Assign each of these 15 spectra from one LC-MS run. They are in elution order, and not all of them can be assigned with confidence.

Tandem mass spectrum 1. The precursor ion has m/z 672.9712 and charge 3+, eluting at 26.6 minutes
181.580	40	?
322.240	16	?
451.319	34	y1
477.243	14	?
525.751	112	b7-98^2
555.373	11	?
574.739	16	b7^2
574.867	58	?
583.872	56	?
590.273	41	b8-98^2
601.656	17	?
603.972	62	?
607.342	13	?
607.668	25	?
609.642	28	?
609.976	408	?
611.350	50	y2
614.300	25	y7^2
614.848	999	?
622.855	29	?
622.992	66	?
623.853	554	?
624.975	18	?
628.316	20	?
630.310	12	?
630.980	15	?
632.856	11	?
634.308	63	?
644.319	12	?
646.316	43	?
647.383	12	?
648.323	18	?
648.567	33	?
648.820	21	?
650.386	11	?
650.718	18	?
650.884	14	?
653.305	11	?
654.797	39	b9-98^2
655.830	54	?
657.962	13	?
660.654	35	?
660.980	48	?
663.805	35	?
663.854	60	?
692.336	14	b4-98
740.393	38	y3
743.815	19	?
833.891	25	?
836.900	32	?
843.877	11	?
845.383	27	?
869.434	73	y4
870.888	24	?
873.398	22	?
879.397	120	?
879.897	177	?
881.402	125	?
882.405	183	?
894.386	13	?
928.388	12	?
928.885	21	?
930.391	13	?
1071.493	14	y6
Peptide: (+304.21)-GTC(+57.02)S(+79.97)RSDEEC(+57.02)K(+304.21)
Confidence in the match: 70%
Alternatives: (+304.21)-GT(+79.97)C(+57.02)SRSDEEC(+57.02)K(+304.21) (20%)
Observed mass: 2015.892 Da

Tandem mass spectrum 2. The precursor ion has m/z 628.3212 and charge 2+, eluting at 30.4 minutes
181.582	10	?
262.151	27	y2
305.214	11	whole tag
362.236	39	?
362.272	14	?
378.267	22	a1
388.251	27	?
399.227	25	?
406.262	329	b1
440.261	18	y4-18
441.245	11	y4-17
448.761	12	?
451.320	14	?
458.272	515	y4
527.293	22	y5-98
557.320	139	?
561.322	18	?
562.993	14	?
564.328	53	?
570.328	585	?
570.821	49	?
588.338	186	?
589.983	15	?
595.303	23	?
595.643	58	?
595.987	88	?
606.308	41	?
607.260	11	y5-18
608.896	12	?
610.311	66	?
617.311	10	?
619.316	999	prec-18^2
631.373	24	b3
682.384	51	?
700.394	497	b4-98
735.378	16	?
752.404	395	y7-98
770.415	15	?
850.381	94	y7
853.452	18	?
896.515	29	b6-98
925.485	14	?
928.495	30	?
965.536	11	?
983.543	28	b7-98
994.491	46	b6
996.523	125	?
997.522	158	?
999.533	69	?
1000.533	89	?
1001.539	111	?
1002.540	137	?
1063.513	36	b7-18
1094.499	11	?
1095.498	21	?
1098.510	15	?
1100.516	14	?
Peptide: (+304.21)-TPQS(+79.97)PVSR
Confidence in the match: 99%
Elemental formula: C44[13C]7H88N13[15N]2O19P
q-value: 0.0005
Observed mass: 1254.628 Da
Residues the ladder does not order: P2-Q3, P5-V6, S7-R8

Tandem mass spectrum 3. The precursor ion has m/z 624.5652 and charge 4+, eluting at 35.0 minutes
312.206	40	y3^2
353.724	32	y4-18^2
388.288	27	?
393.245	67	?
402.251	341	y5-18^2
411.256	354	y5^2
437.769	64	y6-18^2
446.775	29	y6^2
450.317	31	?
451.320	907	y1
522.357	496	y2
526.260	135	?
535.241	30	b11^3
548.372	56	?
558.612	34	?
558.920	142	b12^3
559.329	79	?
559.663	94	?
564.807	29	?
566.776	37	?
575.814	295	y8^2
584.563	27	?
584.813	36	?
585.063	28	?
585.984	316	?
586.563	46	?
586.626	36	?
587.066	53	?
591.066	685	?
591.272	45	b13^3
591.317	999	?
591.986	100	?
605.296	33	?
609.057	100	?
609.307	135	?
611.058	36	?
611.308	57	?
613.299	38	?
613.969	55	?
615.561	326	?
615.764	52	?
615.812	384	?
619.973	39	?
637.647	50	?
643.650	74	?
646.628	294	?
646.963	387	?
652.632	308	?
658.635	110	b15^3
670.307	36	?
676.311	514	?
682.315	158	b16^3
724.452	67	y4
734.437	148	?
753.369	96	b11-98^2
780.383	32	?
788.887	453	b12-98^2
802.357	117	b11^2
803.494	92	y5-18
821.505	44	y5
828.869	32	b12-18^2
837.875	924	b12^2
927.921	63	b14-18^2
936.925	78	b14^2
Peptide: (+304.21)-SHSS(+79.97)PSLHQEEAPTTAK(+304.21)
Confidence in the match: 50%
Alternatives: (+304.21)-SHSSPS(+79.97)LHQEEAPTTAK(+304.21) (20%); (+304.21)-SHS(+79.97)SPSLHQEEAPTTAK(+304.21) (15%)
Observed mass: 2494.232 Da

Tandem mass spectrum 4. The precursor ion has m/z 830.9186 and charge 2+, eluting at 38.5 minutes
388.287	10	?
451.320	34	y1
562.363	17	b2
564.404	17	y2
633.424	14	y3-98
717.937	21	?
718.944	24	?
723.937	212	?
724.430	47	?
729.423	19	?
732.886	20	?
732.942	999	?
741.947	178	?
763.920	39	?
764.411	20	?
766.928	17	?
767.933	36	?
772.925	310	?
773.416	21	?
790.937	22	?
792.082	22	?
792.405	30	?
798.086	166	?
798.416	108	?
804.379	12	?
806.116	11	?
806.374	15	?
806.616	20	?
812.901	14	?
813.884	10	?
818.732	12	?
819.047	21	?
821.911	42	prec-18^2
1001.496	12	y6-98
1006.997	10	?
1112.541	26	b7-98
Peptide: (+304.21)-TRS(+79.97)NSS(+79.97)LK(+304.21)
Confidence in the match: 40%
Alternatives: (+304.21)-TRSNS(+79.97)S(+79.97)LK(+304.21) (35%); (+304.21)-TRS(+79.97)NS(+79.97)SLK(+304.21) (10%)
Observed mass: 1659.823 Da

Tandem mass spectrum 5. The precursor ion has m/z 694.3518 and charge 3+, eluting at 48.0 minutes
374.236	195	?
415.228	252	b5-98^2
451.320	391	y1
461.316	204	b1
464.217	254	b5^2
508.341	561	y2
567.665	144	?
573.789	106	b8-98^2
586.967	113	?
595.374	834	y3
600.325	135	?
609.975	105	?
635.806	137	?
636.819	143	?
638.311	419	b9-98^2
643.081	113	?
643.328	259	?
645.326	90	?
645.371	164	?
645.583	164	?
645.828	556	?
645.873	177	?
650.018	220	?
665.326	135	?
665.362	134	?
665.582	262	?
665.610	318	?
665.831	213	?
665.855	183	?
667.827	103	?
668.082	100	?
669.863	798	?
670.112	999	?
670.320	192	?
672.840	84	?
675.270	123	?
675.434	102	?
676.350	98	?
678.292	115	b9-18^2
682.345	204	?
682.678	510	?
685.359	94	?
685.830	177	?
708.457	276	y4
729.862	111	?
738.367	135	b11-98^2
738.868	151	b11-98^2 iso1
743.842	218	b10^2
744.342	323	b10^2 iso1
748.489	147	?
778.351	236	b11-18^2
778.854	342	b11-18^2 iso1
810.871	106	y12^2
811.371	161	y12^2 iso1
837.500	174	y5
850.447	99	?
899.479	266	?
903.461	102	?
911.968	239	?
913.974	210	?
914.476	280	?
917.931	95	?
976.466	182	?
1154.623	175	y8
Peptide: (+304.21)-RPSS(+79.97)DSTEELSGK(+304.21)
Confidence in the match: 65%
Alternatives: (+304.21)-RPS(+79.97)SDSTEELSGK(+304.21) (35%)
Observed mass: 2080.034 Da

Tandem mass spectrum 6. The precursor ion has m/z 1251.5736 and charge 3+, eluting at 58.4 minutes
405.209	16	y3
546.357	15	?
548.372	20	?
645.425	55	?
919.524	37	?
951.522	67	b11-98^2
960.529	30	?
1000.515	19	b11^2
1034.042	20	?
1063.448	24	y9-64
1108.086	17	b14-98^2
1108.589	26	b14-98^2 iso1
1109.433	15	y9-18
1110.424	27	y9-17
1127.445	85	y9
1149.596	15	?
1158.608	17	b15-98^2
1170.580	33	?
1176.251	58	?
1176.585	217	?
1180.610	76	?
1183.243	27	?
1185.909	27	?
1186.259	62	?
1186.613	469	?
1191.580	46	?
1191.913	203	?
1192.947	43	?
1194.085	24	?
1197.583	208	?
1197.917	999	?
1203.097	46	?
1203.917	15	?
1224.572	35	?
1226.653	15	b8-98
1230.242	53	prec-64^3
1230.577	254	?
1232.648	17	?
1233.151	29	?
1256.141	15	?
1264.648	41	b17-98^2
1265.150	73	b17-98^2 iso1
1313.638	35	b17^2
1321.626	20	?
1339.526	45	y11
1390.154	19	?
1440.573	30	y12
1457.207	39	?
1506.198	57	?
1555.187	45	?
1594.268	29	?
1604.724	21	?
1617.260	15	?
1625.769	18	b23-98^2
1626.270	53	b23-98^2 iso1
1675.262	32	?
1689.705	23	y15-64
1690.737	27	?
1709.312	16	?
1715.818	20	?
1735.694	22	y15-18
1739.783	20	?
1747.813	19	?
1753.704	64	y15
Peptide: (+304.21)-S(+79.97)QEM(+15.99)VHLVNK(+304.21)EPSETPDQC(+57.02)M(+15.99)TADETR
Confidence in the match: 90%
Elemental formula: C138[13C]14H249N38[15N]4O59PS3
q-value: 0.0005
Observed mass: 3751.699 Da
Residues the ladder does not order: S1-E11, P12-E14, P16-D17, Q18-D23, E24-R26

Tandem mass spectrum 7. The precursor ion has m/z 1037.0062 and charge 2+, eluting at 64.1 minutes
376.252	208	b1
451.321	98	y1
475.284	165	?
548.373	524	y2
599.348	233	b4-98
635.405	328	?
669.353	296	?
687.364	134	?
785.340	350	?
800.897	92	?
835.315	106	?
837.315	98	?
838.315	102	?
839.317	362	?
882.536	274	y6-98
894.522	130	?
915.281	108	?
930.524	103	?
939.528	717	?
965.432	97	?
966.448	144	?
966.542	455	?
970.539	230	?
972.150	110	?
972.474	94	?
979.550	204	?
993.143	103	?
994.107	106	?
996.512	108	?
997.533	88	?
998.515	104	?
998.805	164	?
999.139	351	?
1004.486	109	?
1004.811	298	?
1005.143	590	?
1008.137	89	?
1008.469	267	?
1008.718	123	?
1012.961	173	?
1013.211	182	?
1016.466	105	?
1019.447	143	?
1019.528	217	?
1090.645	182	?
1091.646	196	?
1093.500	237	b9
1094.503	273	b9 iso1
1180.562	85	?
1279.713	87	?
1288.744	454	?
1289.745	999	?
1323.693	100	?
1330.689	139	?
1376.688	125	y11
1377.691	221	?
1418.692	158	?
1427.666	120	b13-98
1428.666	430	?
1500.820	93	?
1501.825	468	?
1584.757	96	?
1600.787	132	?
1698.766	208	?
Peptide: (+304.21)-APGS(+79.97)PGAGNPPGT(+79.97)PK(+304.21)
Confidence in the match: 90%
Elemental formula: C72[13C]14H141N19[15N]4O31P2
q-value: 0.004
Observed mass: 2071.998 Da
Residues the ladder does not order: P2-S4, P5-N9, P10-T13

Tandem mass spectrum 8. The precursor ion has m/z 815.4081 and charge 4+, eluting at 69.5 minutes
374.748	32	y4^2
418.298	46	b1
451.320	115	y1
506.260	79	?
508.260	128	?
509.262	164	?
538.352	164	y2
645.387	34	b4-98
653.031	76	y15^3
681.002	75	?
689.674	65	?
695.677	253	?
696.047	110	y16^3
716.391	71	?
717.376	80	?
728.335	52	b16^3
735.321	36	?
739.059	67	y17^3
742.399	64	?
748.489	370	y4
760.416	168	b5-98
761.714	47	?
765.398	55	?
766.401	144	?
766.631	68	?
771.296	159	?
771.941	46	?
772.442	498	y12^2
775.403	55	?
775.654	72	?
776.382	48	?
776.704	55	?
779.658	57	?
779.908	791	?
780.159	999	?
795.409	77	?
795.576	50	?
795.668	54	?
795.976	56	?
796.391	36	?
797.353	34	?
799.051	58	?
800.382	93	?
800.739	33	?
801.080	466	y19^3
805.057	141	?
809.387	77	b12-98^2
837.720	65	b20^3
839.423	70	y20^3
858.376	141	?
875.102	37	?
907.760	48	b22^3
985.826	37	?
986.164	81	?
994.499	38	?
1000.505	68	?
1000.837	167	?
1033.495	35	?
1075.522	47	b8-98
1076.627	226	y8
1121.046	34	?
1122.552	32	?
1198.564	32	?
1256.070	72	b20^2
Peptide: (+304.21)-LGTS(+79.97)DGEEERQEPRVDAGAEPISK(+304.21)
Confidence in the match: 60%
Alternatives: (+304.21)-LGT(+79.97)SDGEEERQEPRVDAGAEPISK(+304.21) (30%)
Observed mass: 3257.603 Da

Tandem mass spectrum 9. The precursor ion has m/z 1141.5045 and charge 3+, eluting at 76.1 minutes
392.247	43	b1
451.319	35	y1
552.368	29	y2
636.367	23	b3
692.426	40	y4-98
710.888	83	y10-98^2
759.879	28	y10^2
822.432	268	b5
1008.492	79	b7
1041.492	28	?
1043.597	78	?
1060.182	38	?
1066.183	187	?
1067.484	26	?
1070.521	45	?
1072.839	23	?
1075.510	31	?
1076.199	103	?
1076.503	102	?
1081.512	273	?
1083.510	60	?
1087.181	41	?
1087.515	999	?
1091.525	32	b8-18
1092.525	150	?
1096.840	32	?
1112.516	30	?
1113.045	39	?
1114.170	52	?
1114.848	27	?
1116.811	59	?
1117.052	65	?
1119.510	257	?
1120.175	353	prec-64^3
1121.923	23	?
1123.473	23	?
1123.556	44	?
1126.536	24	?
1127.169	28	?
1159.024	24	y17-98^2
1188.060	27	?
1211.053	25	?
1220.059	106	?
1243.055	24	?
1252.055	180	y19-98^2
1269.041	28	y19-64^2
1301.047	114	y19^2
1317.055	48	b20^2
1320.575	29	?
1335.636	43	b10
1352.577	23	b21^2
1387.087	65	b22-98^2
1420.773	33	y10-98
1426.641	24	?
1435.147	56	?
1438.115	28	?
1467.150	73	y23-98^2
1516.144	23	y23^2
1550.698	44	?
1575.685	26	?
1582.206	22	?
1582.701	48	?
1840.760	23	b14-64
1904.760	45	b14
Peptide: (+304.21)-SPFADGETPEM(+15.99)C(+57.02)M(+15.99)DNIRESEAS(+79.97)TK(+304.21)
Confidence in the match: 85%
Elemental formula: C125[13C]14H223N32[15N]4O55PS3
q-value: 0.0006
Observed mass: 3421.492 Da
Residues the ladder does not order: P2-F3, A4-D5, G6-E7, T8-E10, M11-D14, N15-E20

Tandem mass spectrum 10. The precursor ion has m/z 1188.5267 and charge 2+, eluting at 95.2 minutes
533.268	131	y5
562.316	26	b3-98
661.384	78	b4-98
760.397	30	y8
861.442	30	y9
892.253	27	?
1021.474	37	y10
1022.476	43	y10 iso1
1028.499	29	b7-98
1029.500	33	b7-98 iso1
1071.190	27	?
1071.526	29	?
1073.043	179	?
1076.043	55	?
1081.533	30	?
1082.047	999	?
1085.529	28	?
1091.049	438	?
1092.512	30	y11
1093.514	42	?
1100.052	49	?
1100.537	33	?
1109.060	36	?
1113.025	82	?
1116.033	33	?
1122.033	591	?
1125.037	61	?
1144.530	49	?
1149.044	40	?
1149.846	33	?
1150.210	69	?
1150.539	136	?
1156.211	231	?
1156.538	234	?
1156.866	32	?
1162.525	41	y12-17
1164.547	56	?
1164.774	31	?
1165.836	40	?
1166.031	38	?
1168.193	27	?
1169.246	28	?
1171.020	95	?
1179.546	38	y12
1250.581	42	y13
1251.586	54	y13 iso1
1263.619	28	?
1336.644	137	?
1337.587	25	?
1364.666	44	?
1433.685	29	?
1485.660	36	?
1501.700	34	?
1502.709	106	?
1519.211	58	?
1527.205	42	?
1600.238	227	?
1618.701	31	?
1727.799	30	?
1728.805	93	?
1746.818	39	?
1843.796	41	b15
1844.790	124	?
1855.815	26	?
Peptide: (+304.21)-TSS(+79.97)VS(+79.97)SLASAC(+57.02)TGGIPSSSR
Confidence in the match: 20%
Alternatives: (+304.21)-TS(+79.97)SVS(+79.97)SLASAC(+57.02)TGGIPSSSR (20%); (+304.21)-TSS(+79.97)VSS(+79.97)LASAC(+57.02)TGGIPSSSR (15%); (+304.21)-TS(+79.97)SVSS(+79.97)LASAC(+57.02)TGGIPSSSR (15%)
Observed mass: 2375.039 Da

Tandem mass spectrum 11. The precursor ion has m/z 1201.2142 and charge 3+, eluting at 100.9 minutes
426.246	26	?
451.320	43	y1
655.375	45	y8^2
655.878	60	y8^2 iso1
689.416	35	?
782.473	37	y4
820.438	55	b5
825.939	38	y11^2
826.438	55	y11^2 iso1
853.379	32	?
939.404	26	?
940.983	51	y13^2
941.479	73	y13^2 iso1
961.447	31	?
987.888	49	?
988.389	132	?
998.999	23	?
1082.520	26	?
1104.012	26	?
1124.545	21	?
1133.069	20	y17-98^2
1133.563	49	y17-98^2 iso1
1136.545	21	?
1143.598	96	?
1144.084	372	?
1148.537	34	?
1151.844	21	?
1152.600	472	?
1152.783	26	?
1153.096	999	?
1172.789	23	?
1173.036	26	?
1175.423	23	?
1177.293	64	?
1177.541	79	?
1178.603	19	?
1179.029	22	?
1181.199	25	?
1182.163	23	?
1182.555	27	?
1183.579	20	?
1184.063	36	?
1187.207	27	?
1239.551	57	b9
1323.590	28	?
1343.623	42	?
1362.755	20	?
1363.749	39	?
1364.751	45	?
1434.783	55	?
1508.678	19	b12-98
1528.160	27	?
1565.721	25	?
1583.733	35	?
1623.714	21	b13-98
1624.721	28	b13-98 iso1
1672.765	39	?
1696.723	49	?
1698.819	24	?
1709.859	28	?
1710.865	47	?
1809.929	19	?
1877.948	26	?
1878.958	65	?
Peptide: (+304.21)-AISEDSGC(+57.02)DS(+79.97)VTDTEPEDERELPFSK(+304.21)
Confidence in the match: 60%
Alternatives: (+304.21)-AISEDSGC(+57.02)DSVT(+79.97)DTEPEDERELPFSK(+304.21) (25%)
Observed mass: 3600.621 Da

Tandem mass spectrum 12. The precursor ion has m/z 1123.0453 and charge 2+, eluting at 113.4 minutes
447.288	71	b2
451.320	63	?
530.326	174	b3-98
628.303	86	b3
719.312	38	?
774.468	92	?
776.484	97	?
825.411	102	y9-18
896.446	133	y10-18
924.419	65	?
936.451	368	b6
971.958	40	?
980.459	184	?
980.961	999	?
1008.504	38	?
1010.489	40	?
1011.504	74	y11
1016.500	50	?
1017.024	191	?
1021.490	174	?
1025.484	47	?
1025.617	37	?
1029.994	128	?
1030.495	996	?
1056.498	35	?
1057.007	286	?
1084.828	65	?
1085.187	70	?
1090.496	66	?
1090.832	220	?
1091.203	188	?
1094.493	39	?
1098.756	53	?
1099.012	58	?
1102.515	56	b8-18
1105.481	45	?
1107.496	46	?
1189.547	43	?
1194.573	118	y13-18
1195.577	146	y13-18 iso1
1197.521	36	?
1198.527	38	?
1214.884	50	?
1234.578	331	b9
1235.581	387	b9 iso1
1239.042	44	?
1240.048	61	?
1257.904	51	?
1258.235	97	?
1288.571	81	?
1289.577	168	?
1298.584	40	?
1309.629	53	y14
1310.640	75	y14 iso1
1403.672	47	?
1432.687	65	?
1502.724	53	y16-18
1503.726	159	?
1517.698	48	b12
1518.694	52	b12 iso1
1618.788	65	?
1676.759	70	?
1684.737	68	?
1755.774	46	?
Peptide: (+304.21)-AAT(+79.97)PPNPSNPADSAGNLVAP
Confidence in the match: 90%
Elemental formula: C87[13C]7H151N24[15N]2O35P
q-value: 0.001
Observed mass: 2244.076 Da
Residues the ladder does not order: A1-A2, P4-N6, P7-N9, P10-D12, S13-P20

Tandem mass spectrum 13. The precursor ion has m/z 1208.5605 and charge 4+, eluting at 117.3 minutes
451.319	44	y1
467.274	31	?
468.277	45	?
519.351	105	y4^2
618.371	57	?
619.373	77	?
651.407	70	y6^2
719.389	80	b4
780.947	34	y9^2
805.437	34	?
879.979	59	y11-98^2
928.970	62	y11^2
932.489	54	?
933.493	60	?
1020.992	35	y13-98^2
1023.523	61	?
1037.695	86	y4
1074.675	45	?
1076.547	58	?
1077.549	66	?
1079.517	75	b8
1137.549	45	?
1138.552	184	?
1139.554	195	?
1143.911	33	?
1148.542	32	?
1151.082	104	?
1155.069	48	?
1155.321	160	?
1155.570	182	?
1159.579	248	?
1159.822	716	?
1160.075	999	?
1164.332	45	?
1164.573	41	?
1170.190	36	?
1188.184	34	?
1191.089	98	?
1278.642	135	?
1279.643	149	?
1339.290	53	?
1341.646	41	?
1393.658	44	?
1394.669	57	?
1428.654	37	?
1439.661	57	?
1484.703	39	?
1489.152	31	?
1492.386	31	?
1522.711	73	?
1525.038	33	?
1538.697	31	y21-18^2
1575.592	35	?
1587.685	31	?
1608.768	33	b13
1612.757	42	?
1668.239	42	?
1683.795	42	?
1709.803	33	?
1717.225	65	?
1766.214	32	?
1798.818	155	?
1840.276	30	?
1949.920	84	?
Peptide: (+304.21)-ELGDSSGEGPEFVEEEEEVALRS(+79.97)DS(+79.97)EGSDYTPGK(+304.21)K(+304.21)
Confidence in the match: 70%
Alternatives: (+304.21)-ELGDSSGEGPEFVEEEEEVALRS(+79.97)DSEGS(+79.97)DYTPGK(+304.21)K(+304.21) (15%)
Observed mass: 4830.213 Da

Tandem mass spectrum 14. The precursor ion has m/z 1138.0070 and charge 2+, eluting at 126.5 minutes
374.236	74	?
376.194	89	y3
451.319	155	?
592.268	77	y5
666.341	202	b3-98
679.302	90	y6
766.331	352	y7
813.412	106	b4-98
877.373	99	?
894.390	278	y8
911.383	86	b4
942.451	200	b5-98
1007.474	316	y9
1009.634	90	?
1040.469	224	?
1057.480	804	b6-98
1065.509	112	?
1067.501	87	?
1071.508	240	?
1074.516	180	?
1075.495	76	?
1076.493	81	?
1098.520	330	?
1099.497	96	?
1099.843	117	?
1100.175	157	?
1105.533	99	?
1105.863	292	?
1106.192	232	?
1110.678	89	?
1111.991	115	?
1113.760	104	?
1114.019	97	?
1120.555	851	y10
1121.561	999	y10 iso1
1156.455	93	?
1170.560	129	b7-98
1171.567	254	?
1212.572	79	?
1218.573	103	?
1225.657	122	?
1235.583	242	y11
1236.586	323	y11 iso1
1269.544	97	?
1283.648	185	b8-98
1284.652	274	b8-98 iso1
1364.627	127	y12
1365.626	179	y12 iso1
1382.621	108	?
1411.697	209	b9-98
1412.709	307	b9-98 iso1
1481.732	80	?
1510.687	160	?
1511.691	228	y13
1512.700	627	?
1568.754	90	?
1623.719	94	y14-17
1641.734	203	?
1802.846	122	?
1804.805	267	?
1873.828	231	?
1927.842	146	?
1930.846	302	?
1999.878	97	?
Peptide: (+304.21)-S(+79.97)YEFEDLLQSSSENSR
Confidence in the match: 99%
Elemental formula: C87[13C]7H145N22[15N]2O39P
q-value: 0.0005
Observed mass: 2273.999 Da
Residues the ladder does not order: S1-E3, S12-E13, N14-R16

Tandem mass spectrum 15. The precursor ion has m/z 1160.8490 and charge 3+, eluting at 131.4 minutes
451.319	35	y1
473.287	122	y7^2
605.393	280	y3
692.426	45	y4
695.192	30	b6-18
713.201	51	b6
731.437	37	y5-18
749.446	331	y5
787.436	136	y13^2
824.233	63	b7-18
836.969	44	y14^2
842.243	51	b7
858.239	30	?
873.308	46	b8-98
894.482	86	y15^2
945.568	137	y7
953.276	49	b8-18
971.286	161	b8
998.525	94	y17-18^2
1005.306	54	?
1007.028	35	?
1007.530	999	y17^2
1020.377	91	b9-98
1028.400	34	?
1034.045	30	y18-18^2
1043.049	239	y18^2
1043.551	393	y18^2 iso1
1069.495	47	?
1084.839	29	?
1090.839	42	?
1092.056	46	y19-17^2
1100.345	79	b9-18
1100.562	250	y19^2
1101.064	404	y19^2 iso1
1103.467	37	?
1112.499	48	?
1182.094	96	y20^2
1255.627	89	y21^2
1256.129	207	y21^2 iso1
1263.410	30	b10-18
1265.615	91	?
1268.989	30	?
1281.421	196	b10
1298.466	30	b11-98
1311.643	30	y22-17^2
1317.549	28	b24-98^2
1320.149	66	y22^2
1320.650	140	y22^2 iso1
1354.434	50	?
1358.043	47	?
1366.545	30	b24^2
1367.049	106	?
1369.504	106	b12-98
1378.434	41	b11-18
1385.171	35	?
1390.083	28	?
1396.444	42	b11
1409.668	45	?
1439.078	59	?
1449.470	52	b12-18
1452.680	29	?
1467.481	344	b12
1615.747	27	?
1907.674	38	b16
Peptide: (+42.01)-ASES(+79.97)DTEEFYDAPEDVHLGTGYPVGSPGK(+304.21)
Confidence in the match: 60%
Alternatives: (+42.01)-AS(+79.97)ESDTEEFYDAPEDVHLGTGYPVGSPGK(+304.21) (30%); (+42.01)-ASESDT(+79.97)EEFYDAPEDVHLGTGYPVGSPGK(+304.21) (5%)
Observed mass: 3479.525 Da

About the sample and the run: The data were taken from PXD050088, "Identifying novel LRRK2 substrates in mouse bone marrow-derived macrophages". Sample: Mus musculus. Cells lysed in urea buffer, reduced, alkylated, digested with LysC and trypsin, TMTpro 16-plex labelled and pooled. Phosphopeptides enriched by sequential metal oxide affinity chromatography (SMOAC), basic reversed-phase fractionated, analysed on an Orbitrap Eclipse with HCD MS2 or SPS MS3. Sample details: material: bone marrow-derived macrophages. Protein cleavage by trypsin. Fragmentation by CID; spectra measured on Orbitrap Eclipse.